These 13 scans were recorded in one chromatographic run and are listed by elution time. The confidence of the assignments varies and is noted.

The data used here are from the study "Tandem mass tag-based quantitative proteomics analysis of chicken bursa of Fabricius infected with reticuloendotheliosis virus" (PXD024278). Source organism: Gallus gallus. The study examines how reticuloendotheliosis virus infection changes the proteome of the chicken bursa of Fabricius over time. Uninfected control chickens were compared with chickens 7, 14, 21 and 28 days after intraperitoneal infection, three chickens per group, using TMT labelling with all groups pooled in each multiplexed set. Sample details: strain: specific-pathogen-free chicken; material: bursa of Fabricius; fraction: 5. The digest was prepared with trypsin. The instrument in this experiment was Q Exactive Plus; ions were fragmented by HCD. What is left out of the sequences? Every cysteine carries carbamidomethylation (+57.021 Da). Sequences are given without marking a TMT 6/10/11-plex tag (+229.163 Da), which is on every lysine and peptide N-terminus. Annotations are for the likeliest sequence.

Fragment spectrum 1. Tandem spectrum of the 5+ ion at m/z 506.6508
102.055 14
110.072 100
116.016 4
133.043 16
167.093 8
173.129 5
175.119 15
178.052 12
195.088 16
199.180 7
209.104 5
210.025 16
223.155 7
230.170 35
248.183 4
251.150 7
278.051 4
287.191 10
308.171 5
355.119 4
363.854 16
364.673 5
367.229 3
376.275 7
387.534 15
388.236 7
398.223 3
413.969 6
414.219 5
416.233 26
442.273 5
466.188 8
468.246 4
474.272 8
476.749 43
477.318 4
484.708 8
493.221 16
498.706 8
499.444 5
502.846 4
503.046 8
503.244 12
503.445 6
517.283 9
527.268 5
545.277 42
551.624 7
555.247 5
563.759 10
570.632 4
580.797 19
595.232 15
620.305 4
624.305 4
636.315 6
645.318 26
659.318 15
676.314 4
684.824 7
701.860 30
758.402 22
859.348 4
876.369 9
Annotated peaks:
* 175.12 = y1 +R
* 466.19 = y3 +CM
* 595.23 = y4 +E
* 476.75 = y5++ +K
* 363.85 = y6+++ +H
* 580.80 = y7++ +A
* 387.53 = y7+++
* 645.32 = y8++ +E
* 701.86 = y9++ +I
* 468.25 = y9+++
* 758.40 = y10++ +L
* 551.62 = y11+++ +H
* 570.63 = y12+++ +G
* 287.19 = b1 +G
* 416.23 = b2 +E
* 545.28 = b3 +E
* 659.32 = b4 +N
* 876.37 = b6 +CG
* 563.76 = b8++ +HL
* 620.31 = b9++ +I
* 684.82 = b10++ +E
* 636.32 = y8-H2O++
* 398.22 = b2-H2O
* 527.27 = b3-H2O
* 859.35 = b6-NH3
* 498.71 = b7-NH3++
* 555.25 = b8-NH3++
* 676.31 = b10-NH3++
* 388.24 = a2
* 517.28 = a3
* 502.85 = precursor-H2O^5
* 503.05 = precursor-NH3^5
* 167.09 = int GH-CO
* 195.09 = int GH
* 209.10 = int AH
* 223.16 = int HL-CO
* 251.15 = int HL
* 308.17 = int GHL
* 355.12 = int CGH
* 102.06 = immonium E
* 110.07 = immonium H
* 133.04 = immonium C(cam)
* 230.17 = whole tag
* 503.24 = precursor-NH3^5 M+1
* 503.45 = precursor-NH3^5 M+2
Best hit: GEENCGHLIEAHKECMR selected as M+1 (99%)
Formula: C98[13C]8H172N30[15N]2O33S3; Explained intensity: 83%; Observed mass: 2528.218 Da (M+1 peak)

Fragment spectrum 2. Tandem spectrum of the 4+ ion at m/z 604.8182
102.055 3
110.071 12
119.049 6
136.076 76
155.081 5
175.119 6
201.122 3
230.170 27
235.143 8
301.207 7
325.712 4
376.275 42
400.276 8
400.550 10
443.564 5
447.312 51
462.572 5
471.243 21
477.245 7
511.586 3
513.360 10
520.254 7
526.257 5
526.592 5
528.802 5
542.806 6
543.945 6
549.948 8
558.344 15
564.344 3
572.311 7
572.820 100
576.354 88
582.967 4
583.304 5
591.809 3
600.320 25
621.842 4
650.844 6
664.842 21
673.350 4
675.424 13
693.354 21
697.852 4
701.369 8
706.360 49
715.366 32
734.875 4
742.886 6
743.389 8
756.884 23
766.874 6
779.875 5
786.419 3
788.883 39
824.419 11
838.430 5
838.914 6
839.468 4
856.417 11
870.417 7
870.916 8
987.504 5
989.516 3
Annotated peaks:
* 376.28 = y1 +K
* 447.31 = y2 +A
* 576.35 = y3 +E
* 675.42 = y4 +V
* 301.21 = b1 +A
* 400.28 = b2 +V
* 513.36 = b3 +I
* 325.71 = b4++ +H
* 542.81 = b7++ +YRD
* 600.32 = b8++ +D
* 400.55 = b8+++
* 664.84 = b9++ +E
* 443.56 = b9+++
* 715.37 = b10++ +T
* 477.25 = b10+++
* 788.88 = b11++ +M(+15.99)
* 526.26 = b11+++
* 870.42 = b12++ +Y
* 558.34 = y3-H2O
* 591.81 = b8-NH3++
* 706.36 = b10-H2O++
* 779.88 = b11-H2O++
* 102.06 = immonium E
* 110.07 = immonium H
* 136.08 = immonium Y
* 230.17 = whole tag
* 526.59 = b11+++ M+1
* 870.92 = b12++ M+1
Best hit: AVIHYRDDETM(+15.99)YVEAK selected as M+2 (99%)
Formula: C101[13C]8H170N24[15N]2O33S; Explained intensity: 63%; Observed mass: 2415.244 Da (M+2 peak)

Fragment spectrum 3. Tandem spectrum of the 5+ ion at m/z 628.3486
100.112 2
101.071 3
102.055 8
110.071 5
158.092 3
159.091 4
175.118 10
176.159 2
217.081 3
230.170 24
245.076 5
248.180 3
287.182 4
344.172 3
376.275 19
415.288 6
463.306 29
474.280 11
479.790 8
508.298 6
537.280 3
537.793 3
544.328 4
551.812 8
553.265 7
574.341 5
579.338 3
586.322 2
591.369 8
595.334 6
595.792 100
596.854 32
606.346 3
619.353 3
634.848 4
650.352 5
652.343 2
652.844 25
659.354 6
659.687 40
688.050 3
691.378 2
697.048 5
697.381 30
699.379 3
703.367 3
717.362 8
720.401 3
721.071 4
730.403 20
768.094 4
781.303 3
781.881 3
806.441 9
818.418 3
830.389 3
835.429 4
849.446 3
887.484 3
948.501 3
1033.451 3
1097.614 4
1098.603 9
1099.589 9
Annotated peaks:
* 376.28 = y1 +K
* 463.31 = y2 +S
* 591.37 = y3 +Q
* 720.40 = y4 +E
* 835.43 = y5 +D
* 948.50 = y6 +I
* 479.79 = b5++
* 508.30 = b6++ +G
* 551.81 = b7++ +S
* 595.33 = b8++ +S
* 652.84 = b9++ +D
* 717.36 = b10++ +E
* 781.88 = b11++ +E
* 659.69 = b13+++ +GK
* 697.38 = b14+++ +L
* 730.40 = b15+++ +V
* 768.09 = b16+++ +I
* 806.44 = b17+++ +D
* 849.45 = b18+++ +E
* 574.34 = y3-NH3
* 287.18 = y3-H2O++
* 818.42 = y5-NH3
* 586.32 = b8-H2O++
* 217.08 = int DE-CO
* 245.08 = int DE
* 415.29 = int GK
* 544.33 = int EGK
* 101.07 = immonium Q
* 102.06 = immonium E
* 230.17 = whole tag
Best hit: KGNAEGSSDEEGKLVIDEQSK selected as M+1 (99%)
Formula: C122[13C]16H230N30[15N]4O47; Explained intensity: 53%; Observed mass: 3136.707 Da (M+1 peak)

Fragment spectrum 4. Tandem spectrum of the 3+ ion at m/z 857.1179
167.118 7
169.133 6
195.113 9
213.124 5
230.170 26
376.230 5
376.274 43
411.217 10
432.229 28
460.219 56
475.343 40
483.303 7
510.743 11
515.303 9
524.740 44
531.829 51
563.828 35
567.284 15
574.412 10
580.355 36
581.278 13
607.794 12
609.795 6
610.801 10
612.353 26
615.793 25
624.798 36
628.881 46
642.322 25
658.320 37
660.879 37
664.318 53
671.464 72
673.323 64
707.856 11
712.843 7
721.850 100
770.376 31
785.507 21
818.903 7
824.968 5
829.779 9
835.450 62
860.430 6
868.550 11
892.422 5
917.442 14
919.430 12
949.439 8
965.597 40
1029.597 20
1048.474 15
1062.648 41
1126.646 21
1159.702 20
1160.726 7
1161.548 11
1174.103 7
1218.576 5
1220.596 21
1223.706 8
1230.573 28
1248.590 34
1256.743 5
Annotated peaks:
* 376.27 = y1 +K
* 475.34 = y2 +V
* 574.41 = y3 +V
* 671.46 = y4 +P
* 785.51 = y5 +N
* 1029.60 = y7 +PM(+15.99)
* 515.30 = y7++
* 1126.65 = y8 +P
* 563.83 = y8++
* 1223.71 = y9 +P
* 612.35 = y9++
* 660.88 = y10++ +P
* 432.23 = b2 +SD
* 919.43 = b6
* 460.22 = b6++
* 1048.47 = b7 +E
* 524.74 = b7++
* 1161.55 = b8 +I
* 581.28 = b8++
* 1248.59 = b9 +S
* 624.80 = b9++
* 673.32 = b10++ +P
* 721.85 = b11++ +P
* 770.38 = b12++ +P
* 818.90 = b13++ +P
* 892.42 = b14++ +M(+15.99)
* 949.44 = b15++ +N
* 965.60 = y7-CH4SO
* 483.30 = y7-CH4SO++
* 1062.65 = y8-CH4SO
* 531.83 = y8-CH4SO++
* 1159.70 = y9-CH4SO
* 580.36 = y9-CH4SO++
* 628.88 = y10-CH4SO++
* 1230.57 = b9-H2O
* 615.79 = b9-H2O++
* 664.32 = b10-H2O++
* 712.84 = b11-H2O++
* 1220.60 = a9
* 835.45 = precursor-CH4SO+++
* 167.12 = int PP-CO
* 195.11 = int PP
* 230.17 = whole tag
Best hit: SDSREDEISPPPPM(+15.99)NPVVK selected as M+1 (95%)
Formula: C105[13C]8H184N26[15N]2O37S; Explained intensity: 85%; Observed mass: 2568.332 Da (M+1 peak)

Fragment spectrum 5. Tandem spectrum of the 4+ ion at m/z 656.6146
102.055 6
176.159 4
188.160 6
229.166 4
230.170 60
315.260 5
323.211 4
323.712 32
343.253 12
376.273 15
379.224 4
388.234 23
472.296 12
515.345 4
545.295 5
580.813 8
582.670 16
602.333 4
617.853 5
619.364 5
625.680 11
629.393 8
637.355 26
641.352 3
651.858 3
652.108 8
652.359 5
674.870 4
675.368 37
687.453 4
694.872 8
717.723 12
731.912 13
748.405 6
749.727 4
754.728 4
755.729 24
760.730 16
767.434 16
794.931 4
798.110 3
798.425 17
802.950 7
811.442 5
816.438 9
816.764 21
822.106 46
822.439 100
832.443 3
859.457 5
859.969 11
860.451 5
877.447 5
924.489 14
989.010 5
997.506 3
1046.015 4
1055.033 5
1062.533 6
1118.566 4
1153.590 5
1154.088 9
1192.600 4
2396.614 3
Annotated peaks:
* 376.27 = y1 +K
* 323.71 = y3++ +NR
* 388.23 = y4++ +E
* 545.30 = y7++ +ANE
* 580.81 = y8++ +A
* 637.36 = y9++ +I
* 694.87 = y10++ +D
* 582.67 = y11+++ +K
* 625.68 = y12+++ +E
* 717.72 = y14+++ +FE
* 760.73 = y15+++ +E
* 343.25 = b1 +I
* 472.30 = b2 +E
* 619.36 = b3 +F
* 748.41 = b4 +E
* 877.45 = b5 +E
* 617.85 = b6++ +K
* 675.37 = b7++ +D
* 731.91 = b8++ +I
* 767.43 = b9++ +A
* 802.95 = b10++ +A
* 859.97 = b11++ +N
* 924.49 = b12++ +E
* 989.01 = b13++ +E
* 749.73 = b15+++ +NR
* 515.35 = y2-NH3
* 629.39 = y3-NH3
* 379.22 = y4-H2O++
* 315.26 = a1
* 651.86 = precursor-H2O++++
* 652.11 = precursor-NH3++++
* 602.33 = int EKD
* 102.06 = immonium E
* 230.17 = whole tag
* 652.36 = precursor-NH3++++ M+1
Best hit: IEFEEKDIAANEENRK selected as M+1 (99%)
Formula: C106[13C]12H191N26[15N]3O37; Explained intensity: 57%; Observed mass: 2622.429 Da (M+1 peak)

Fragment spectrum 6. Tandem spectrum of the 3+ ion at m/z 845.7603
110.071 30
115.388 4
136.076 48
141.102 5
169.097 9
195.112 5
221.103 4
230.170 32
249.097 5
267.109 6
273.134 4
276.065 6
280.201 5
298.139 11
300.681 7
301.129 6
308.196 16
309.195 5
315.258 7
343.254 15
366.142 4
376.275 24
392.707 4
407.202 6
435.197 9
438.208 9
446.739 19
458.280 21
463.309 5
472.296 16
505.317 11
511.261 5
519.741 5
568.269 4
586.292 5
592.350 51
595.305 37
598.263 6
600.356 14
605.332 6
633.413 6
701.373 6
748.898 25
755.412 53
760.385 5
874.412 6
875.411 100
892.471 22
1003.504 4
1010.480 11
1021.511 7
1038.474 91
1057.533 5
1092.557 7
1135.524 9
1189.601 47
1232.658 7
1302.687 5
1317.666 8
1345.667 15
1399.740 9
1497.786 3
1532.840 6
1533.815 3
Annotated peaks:
* 376.28 = y1 +K
* 505.32 = y2 +E
* 592.35 = y3 +S
* 755.41 = y4 +Y
* 892.47 = y5 +H
* 446.74 = y5++
* 1021.51 = y6 +E
* 511.26 = y6++
* 1092.56 = y7 +A
* 1189.60 = y8 +P
* 595.31 = y8++
* 1302.69 = y9 +L
* 1399.74 = y10 +P
* 748.90 = y11++ +P
* 343.25 = b1 +I
* 472.30 = b2 +E
* 600.36 = b3 +Q
* 760.39 = b4 +C
* 875.41 = b5 +D
* 1038.47 = b6 +Y
* 1135.52 = b7 +P
* 1345.67 = b9 +PL
* 1003.50 = y6-H2O
* 315.26 = a1
* 1010.48 = a6
* 1317.67 = a9
* 141.10 = int PA-CO
* 169.10 = int PA
* 195.11 = int PP
* 249.10 = int EH-H2O
* 267.11 = int EH
* 273.13 = int HY-CO
* 276.07 = int CD
* 298.14 = int PAE
* 301.13 = int HY
* 308.20 = int PPL
* 435.20 = int PAEH
* 598.26 = int PAEHY
* 605.33 = int PPLPAE
* 110.07 = immonium H
* 136.08 = immonium Y
* 230.17 = whole tag
Best hit: IEQCDYPPLPAEHYSEK selected as M+1 (99%)
Formula: C108[13C]8H174N24[15N]2O35S; Explained intensity: 86%; Observed mass: 2534.259 Da (M+1 peak)

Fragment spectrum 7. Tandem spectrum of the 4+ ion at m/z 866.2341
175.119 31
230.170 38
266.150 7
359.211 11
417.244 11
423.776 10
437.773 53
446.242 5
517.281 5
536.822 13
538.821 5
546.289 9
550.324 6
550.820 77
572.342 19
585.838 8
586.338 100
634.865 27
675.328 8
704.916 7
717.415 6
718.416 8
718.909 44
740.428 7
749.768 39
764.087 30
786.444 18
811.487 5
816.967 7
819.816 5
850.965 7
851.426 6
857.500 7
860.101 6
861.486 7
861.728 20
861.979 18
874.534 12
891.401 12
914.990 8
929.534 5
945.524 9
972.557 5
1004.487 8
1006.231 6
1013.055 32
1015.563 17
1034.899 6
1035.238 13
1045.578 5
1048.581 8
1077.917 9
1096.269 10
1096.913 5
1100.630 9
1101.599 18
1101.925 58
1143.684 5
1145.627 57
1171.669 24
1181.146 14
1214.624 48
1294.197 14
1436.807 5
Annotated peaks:
* 175.12 = y1 +R
* 417.24 = y3 +IE
* 546.29 = y4 +E
* 675.33 = y5 +E
* 891.40 = y7 +SE
* 1004.49 = y8 +L
* 1214.62 = y10 +PL
* 786.44 = y11++ +K
* 850.97 = y12++ +E
* 914.99 = y13++ +Q
* 1013.06 = y15++ +PV
* 1048.58 = y16++ +A
* 1145.63 = y18++ +PP
* 764.09 = y18+++
* 1181.15 = y19++ +A
* 1294.20 = y21++ +PE
* 1034.90 = y24+++ +SAK
* 359.21 = b1 +E
* 446.24 = b2 +S
* 517.28 = b3 +A
* 874.53 = b4 +K
* 437.77 = b4++
* 1100.63 = b6 +PE
* 550.82 = b6++
* 1171.67 = b7 +A
* 586.34 = b7++
* 634.87 = b8++ +P
* 1436.81 = b10 +PA
* 718.91 = b10++
* 816.97 = b12++ +PV
* 945.52 = b14++ +QE
* 749.77 = b15+++ +K
* 819.82 = b17+++ +PL
* 857.50 = b18+++ +L
* 929.53 = b20+++ +SE
* 1015.56 = b22+++ +EE
* 1096.27 = b24+++ +IE
* 861.49 = precursor-H2O++++
* 861.73 = precursor-NH3++++
* 266.15 = int APP
* 811.49 = int PVQEK
* 230.17 = whole tag
* 861.98 = precursor-NH3++++ M+1
* 1035.24 = y24+++ M+1
Best hit: ESAKPEAPPAPVQEKPLLSEEEIER selected as M+1 (99%)
Formula: C145[13C]12H257N34[15N]3O49; Explained intensity: 81%; Observed mass: 3460.907 Da (M+1 peak)

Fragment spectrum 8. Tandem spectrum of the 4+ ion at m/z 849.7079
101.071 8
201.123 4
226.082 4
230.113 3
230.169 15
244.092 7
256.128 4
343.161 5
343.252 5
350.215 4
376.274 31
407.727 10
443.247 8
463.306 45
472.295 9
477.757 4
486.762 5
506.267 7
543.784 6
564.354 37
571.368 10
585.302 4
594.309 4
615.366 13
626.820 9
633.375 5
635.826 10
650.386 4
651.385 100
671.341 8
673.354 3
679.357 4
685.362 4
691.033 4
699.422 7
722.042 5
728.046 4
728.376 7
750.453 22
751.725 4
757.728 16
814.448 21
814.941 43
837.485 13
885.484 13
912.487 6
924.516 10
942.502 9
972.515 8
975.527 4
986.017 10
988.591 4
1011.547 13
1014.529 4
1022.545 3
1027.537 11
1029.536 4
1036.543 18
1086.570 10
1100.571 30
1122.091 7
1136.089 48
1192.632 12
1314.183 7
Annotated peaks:
* 376.27 = y1 +K
* 463.31 = y2 +S
* 564.35 = y3 +T
* 651.39 = y4 +S
* 750.45 = y5 +V
* 837.49 = y6 +S
* 924.52 = y7 +S
* 1011.55 = y8 +S
* 343.25 = b1 +I
* 472.30 = b2 +E
* 571.37 = b3 +V
* 699.42 = b4 +Q
* 814.45 = b5 +D
* 885.48 = b6 +A
* 972.52 = b7 +S
* 1029.54 = b8 +G
* 814.94 = b14++
* 942.50 = b17++ +PSA
* 986.02 = b18++ +S
* 1036.54 = b19++ +T
* 1100.57 = b20++ +Q
* 1136.09 = b21++ +A
* 1192.63 = b22++ +L
* 633.38 = y4-H2O
* 1027.54 = b19-H2O++
* 1314.18 = b25-H2O++
* 201.12 = int LS
* 230.11 = int TQ
* 244.09 = int QD
* 256.13 = int PSA
* 343.16 = int VQD
* 101.07 = immonium Q
* 230.17 = whole tag
Best hit: IEVQDASGGTTALRPSASTQALSSSVSTSK selected as M+1 (99%)
Formula: C136[13C]8H246N38[15N]2O53; Explained intensity: 76%; Observed mass: 3394.802 Da (M+1 peak)

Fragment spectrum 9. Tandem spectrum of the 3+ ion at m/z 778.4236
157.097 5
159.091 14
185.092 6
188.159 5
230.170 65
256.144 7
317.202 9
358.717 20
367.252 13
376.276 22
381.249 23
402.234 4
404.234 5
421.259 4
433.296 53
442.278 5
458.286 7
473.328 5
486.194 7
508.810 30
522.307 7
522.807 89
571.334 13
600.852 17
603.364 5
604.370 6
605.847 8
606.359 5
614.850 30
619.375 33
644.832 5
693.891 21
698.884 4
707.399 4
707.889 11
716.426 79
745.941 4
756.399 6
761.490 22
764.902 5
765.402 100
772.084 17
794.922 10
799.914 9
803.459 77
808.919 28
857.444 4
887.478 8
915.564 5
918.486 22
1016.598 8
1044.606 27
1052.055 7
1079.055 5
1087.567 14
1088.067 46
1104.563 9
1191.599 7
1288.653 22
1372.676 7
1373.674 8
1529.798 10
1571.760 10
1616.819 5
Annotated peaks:
* 376.28 = y1 +K
* 433.30 = y2 +G
* 619.38 = y3 +W
* 716.43 = y4 +P
* 358.72 = y4++
* 803.46 = y5 +S
* 402.23 = y5++
* 918.49 = y6 +D
* 1104.56 = y7 +W
* 1191.60 = y8 +S
* 1288.65 = y9 +P
* 644.83 = y9++
* 1571.76 = y12 +PGE
* 317.20 = b1 +S
* 404.23 = b2 +S
* 761.49 = b3 +K
* 381.25 = b3++
* 915.56 = b5 +PG
* 458.29 = b5++
* 1044.61 = b6 +E
* 522.81 = b6++
* 571.33 = b7++ +P
* 614.85 = b8++ +S
* 707.89 = b9++ +W
* 1529.80 = b10 +D
* 765.40 = b10++
* 1616.82 = b11 +S
* 808.92 = b11++
* 857.44 = b12++ +P
* 421.26 = b4-NH3++
* 605.85 = b8-H2O++
* 698.88 = b9-H2O++
* 756.40 = b10-H2O++
* 799.91 = b11-H2O++
* 772.08 = precursor-H2O+++
* 157.10 = int PS-CO
* 185.09 = int PS
* 486.19 = int PSWD
* 159.09 = immonium W
* 230.17 = whole tag
Best hit: SSKPGEPSWDSPWGK selected as M+1 (99%)
Formula: C98[13C]12H165N22[15N]3O30; Explained intensity: 78%; Observed mass: 2332.249 Da (M+1 peak)

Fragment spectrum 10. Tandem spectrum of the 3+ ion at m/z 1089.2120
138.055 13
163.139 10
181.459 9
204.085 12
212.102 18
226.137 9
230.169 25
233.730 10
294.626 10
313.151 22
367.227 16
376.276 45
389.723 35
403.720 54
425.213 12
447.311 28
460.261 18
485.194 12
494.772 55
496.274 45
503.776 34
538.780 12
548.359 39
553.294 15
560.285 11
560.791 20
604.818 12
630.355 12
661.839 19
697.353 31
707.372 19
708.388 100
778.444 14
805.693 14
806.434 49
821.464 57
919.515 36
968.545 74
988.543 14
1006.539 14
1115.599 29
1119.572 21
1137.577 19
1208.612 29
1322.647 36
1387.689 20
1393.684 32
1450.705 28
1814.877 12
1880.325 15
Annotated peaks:
* 376.28 = y1 +K
* 447.31 = y2 +A
* 548.36 = y3 +T
* 708.39 = y4 +C
* 821.46 = y5 +I
* 968.55 = y6 +F
* 1115.60 = y7 +F
* 1814.88 = y14
* 367.23 = b1 +H
* 496.27 = b2 +E
* 553.29 = b3 +G
* 707.37 = b5 +PG
* 806.43 = b6 +V
* 403.72 = b6++
* 919.52 = b7 +L
* 460.26 = b7++
* 1006.54 = b8 +S
* 503.78 = b8++
* 1137.58 = b9 +M
* 1208.61 = b10 +A
* 604.82 = b10++
* 1322.65 = b11 +N
* 661.84 = b11++
* 1393.68 = b12 +A
* 697.35 = b12++
* 1450.71 = b13 +G
* 988.54 = b8-H2O
* 494.77 = b8-H2O++
* 1119.57 = b9-H2O
* 560.29 = b9-H2O++
* 212.10 = int PN
* 313.15 = int PNT
* 485.19 = int PNTN(+0.98)G
* 230.17 = whole tag
* 560.79 = b9-H2O++ M+1
Best hit: HEGPGVLSMANAGPNTN(+0.98)GSQFFICTAK selected as M+1 (70%); else HEGPGVLSMANAGPN(+0.98)TNGSQFFICTAK selected as M+1 (15%); else other (15%)
Observed mass: 3264.614 Da (M+1 peak)

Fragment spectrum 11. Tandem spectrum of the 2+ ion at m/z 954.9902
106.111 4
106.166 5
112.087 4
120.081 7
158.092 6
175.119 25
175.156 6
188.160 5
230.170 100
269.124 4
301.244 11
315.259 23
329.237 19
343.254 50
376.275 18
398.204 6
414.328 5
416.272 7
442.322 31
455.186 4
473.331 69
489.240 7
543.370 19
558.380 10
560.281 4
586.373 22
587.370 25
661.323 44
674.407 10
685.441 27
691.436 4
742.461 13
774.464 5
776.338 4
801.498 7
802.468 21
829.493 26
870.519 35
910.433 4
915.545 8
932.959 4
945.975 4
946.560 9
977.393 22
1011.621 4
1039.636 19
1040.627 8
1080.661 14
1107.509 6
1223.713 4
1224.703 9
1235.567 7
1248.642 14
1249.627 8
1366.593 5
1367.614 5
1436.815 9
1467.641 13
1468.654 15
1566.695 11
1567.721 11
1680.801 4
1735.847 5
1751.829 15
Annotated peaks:
* 175.12 = y1 +R
* 489.24 = y4 +GQE
* 560.28 = y5 +A
* 661.32 = y6 +T
* 776.34 = y7 +D
* 1107.51 = y9 +IW(+31.99)
* 1235.57 = y10 +Q
* 1366.59 = y11 +M
* 1467.64 = y12 +T
* 1566.70 = y13 +V
* 343.25 = b1 +L
* 442.32 = b2 +V
* 543.37 = b3 +T
* 674.41 = b4 +M
* 802.47 = b5 +Q
* 915.55 = b6 +I
* 1248.64 = b8 +W(+31.99)D
* 158.09 = y1-NH3
* 977.39 = y8-NH3
* 315.26 = a1
* 414.33 = a2
* 945.98 = precursor-H2O++
* 112.09 = immonium R-NH3
* 230.17 = whole tag
* 1468.65 = y12 M+1
Best hit: LVTMQIW(+31.99)DTAGQER (90%)
Formula: C79[13C]4H134N21[15N]O27S; Explained intensity: 49%; Observed mass: 1907.966 Da

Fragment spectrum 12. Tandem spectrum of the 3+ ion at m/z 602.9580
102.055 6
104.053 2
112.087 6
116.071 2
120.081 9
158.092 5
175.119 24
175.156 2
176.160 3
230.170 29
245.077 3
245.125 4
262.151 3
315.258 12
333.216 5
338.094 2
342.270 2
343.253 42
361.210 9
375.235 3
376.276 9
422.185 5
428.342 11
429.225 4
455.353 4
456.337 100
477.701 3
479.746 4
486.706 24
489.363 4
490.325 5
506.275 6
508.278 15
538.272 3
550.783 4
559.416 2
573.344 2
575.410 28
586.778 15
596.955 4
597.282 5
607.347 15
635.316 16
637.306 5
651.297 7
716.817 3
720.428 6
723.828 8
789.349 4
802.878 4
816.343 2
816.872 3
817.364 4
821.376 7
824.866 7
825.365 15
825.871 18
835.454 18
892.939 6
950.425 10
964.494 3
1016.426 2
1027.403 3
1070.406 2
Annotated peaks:
* 175.12 = y1 +R
* 262.15 = y2 +S
* 375.24 = y3 +L
* 506.28 = y4 +M
* 635.32 = y5 +E
* 821.38 = y7 +AD
* 486.71 = y8++ +E(+21.98)
* 723.83 = y12++
* 361.21 = b1 +M
* 508.28 = b2 +F
* 607.35 = b3 +V
* 720.43 = b4 +L
* 835.45 = b5 +D
* 158.09 = y1-NH3
* 245.13 = y2-NH3
* 477.70 = y8-H2O++
* 1070.41 = y9-NH3
* 333.22 = a1
* 596.96 = precursor-H2O+++
* 597.28 = precursor-NH3+++
* 338.09 = int DE(+21.98)A
* 102.06 = immonium E
* 104.05 = immonium M
* 112.09 = immonium R-NH3
* 120.08 = immonium F
* 230.17 = whole tag
Best hit: MFVLDEADEMLSR with a sodium ion in place of a proton (+21.982 Da); the site is not settled (45%); else MFVLDEADEMISR with a sodium ion in place of a proton (+21.982 Da); the site is not settled (45%)
Leucine and isoleucine cannot be told apart here.
Observed mass: 1805.852 Da

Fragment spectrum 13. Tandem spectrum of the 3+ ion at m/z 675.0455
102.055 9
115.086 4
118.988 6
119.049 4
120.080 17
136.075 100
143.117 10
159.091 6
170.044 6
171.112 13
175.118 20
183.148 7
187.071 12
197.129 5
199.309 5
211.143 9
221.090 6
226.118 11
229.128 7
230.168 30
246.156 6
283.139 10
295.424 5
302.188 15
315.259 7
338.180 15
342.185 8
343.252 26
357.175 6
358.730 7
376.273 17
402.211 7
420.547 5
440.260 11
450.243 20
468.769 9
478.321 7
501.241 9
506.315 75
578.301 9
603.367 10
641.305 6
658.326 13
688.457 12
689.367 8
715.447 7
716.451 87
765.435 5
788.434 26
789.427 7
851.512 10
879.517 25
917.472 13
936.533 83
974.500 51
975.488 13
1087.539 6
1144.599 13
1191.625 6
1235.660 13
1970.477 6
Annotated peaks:
* 175.12 = y1 +R
* 246.16 = y2 +A
* 450.24 = y4 +GF
* 578.30 = y5 +Q
* 338.18 = y6++ +P
* 788.43 = y7 +L
* 917.47 = y8 +E
* 974.50 = y9 +G
* 1144.60 = y11 +GL
* 343.25 = b1 +L
* 506.32 = b2 +Y
* 603.37 = b3 +P
* 716.45 = b4 +L
* 879.52 = b5 +Y
* 936.53 = b6 +G
* 229.13 = y2-NH3
* 658.33 = y6-NH3
* 315.26 = a1
* 478.32 = a2
* 688.46 = a4
* 143.12 = int GL-CO
* 171.11 = int GL
* 183.15 = int PL-CO
* 187.07 = int GE
* 211.14 = int PL
* 221.09 = int YG
* 226.12 = int PQ
* 283.14 = int PQG
* 357.18 = int GLGE
* 501.24 = int PQGFA
* 102.06 = immonium E
* 120.08 = immonium F
* 136.08 = immonium Y
* 230.17 = whole tag
Best hit: LYPLYGLGELPQGFAR (99%)
Formula: C94[13C]4H148N21[15N]O24; Explained intensity: 79%; Observed mass: 2022.115 Da